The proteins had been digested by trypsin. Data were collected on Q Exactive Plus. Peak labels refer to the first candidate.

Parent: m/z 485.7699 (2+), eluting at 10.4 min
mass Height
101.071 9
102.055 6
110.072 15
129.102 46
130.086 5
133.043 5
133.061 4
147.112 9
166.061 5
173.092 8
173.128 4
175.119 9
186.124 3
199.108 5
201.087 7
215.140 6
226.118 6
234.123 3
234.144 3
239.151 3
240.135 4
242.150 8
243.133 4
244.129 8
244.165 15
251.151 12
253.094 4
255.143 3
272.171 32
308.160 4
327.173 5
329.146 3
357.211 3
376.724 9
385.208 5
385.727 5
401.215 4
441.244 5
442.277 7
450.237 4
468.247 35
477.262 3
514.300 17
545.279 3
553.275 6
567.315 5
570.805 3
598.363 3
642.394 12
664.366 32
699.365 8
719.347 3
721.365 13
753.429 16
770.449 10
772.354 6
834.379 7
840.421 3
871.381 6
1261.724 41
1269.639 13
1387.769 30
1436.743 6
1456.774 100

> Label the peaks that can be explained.
y1 (175.12), y2 (272.17), y3 (401.22), y4 (514.30), y5 (642.39), y6 (770.45), y6++ (385.73), b2 (201.09), b3 (329.15), b6 (699.37), y2-NH3 (255.14), y6-NH3 (753.43), y6-H2O++ (376.72), y7-H2O++ (441.24), a2 (173.09), prec-NH3++ (477.26), imm Q (101.07), imm E (102.06)

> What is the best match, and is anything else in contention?
* AEQKLEPR, 99%

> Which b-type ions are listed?
b2, b3 and b6.